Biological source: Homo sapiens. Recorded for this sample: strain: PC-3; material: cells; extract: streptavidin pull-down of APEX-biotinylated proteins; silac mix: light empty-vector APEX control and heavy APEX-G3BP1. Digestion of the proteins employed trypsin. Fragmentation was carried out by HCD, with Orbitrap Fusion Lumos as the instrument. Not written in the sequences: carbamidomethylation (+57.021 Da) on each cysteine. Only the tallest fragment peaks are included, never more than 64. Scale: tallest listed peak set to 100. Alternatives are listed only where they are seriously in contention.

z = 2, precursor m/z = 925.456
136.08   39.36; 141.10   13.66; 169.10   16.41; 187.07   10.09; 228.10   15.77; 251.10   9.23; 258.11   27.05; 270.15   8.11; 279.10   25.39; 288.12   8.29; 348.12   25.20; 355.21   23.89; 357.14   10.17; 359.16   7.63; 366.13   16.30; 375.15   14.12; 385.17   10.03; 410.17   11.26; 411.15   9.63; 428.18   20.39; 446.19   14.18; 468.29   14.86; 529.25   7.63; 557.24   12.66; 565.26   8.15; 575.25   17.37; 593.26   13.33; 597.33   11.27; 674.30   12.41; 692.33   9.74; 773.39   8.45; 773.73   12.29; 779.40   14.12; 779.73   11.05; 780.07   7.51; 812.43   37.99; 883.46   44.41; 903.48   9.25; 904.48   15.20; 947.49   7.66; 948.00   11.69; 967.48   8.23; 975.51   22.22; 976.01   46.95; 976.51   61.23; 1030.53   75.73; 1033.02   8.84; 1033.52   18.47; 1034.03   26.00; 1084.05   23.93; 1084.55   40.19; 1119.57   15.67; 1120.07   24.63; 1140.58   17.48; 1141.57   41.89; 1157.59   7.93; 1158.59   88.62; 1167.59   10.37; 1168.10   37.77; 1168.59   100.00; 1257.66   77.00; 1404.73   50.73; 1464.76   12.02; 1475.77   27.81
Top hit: STGEAFVQFASQEIAEK(+8.01), probability 0.99
PTMs: a heavy SILAC label on K17
Theoretical neutral mass: 1848.8985 Da
Explained intensity: 47%
Backbone bonds with an ion: 10 of 16
Precursor neutral mass: 1848.897 Da
Order taken from the database: S1-E4, S11-Q12, A15-K17
Peaks accounted for: 355.21 [y3]; 468.29 [y4]; 597.33 [y5]; 812.43 [y7]; 883.46 [y8]; 1030.53 [y9]; 1158.59 [y10]; 1257.66 [y11]; 1404.73 [y12]; 1475.77 [y13]; 375.15 [b4]; 446.19 [b5]; 593.26 [b6]; 692.33 [b7]; 1140.58 [y10-H2O]; 1141.57 [y10-NH3]; 228.10 [b3-H2O]; 357.14 [b4-H2O]; 428.18 [b5-H2O]; 575.25 [b6-H2O]; 565.26 [a6]; 187.07 [internal-GE]; 258.11 [internal-QE]; 288.12 [internal-TGE]; 359.16 [internal-TGEA]